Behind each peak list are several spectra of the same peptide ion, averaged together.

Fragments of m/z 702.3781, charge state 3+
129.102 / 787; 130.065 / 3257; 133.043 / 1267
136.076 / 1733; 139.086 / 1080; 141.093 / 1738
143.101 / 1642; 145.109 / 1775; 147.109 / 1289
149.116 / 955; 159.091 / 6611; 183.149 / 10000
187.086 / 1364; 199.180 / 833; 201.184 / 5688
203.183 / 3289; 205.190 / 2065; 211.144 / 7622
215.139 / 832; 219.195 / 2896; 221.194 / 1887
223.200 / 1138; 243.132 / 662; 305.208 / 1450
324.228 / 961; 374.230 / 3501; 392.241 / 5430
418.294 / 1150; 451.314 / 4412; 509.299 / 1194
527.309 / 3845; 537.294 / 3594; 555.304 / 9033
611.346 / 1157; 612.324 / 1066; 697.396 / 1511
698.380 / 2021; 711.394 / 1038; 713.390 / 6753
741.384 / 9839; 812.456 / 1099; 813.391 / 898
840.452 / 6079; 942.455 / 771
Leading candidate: [+304.2054]-SYWVPLIEDSC[+57.0215]K[+304.2054] (99%)
PTMs: an iTRAQ 8-plex tag on the N-terminus, carbamidomethylation on C11 and an iTRAQ 8-plex tag on K12; Calculated monoisotopic mass: 2104.1124 Da; Matched intensity: 68%; Bond coverage: 9 of 11
Annotated peaks: 183.149: internal PL-CO | 741.384: b3 | 555.304: b2 | 211.144: internal PL | 713.390: a3 | 159.091: imm. W | 840.452: b4 | 392.241: b1 | 451.314: y1 | 527.309: a2 | 537.294: b2-H2O | 698.380: y3 | 136.076: imm. Y | 305.208: whole tag | 133.043: imm. C(cam) | 611.346: y2 | 812.456: a4 | 324.228: internal PLI | 813.391: y4 | 215.139: internal IE-CO | 942.455: y5 | 243.132: internal IE

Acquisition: This sample is of Arabidopsis thaliana origin. Fragmented by HCD.